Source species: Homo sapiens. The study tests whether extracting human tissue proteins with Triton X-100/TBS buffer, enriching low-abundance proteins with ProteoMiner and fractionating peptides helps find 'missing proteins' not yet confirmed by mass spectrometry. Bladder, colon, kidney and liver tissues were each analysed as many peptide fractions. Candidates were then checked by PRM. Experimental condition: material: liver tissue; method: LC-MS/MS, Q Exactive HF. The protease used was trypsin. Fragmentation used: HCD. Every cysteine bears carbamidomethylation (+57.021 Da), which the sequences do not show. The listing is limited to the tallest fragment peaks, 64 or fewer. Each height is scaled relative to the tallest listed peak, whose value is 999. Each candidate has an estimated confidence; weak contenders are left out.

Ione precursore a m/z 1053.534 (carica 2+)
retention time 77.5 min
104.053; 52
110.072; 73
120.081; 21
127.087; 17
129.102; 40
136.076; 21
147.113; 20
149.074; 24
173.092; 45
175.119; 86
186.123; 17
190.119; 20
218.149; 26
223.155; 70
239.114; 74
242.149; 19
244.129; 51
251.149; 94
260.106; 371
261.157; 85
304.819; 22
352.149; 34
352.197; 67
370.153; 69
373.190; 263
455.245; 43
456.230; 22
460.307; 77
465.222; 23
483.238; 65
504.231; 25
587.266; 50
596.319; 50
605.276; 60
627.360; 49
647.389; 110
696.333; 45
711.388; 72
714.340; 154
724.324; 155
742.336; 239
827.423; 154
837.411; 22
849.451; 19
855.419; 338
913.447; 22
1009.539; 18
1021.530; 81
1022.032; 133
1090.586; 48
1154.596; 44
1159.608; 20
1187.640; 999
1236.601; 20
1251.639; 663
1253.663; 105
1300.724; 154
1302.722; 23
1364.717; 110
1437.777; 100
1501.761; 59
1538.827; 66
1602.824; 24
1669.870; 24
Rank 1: MQIMTHLPGAISDM[Oxidation]IYIR
P(correct): 99%
Modifications: oxidation on M14
Calculated mass: 2105.0472 Da
Explained intensity: 85%
Bonds covered: 10 of 17
Protein's organism: Homo sapiens
Neutral mass: 2105.053 Da
Ions assigned: 104.053 = imm. M | 110.072 = imm. H | 136.076 = imm. Y | 175.119 = y1 | 223.155 = internal-HL-CO | 239.114 = internal-TH | 242.149 = internal-QI | 251.149 = internal-HL | 260.106 = b2 | 352.197 = internal-THL | 370.153 = internal-MTH | 373.190 = b3 | 483.238 = internal-IMTH | 504.231 = b4 | 587.266 = b5-H2O | 605.276 = b5 | 647.389 = y5-CH4SO | 711.388 = y5 | 714.340 = a6 | 724.324 = b6-H2O | 742.336 = b6 | 827.423 = a7 | 837.411 = b7-H2O | 849.451 = y7-CH4SO | 855.419 = b7 | 913.447 = y7 | 1021.530 = parent-CH4SO++ | 1022.032 = parent-CH4SO++ 13C | 1090.586 = y10-CH4SO | 1154.596 = y10 | 1187.640 = y11-CH4SO | 1251.639 = y11 | 1300.724 = y12-CH4SO | 1364.717 = y12 | 1437.777 = y13-CH4SO | 1501.761 = y13 | 1538.827 = y14-CH4SO | 1602.824 = y14 | 1669.870 = y15-CH4SO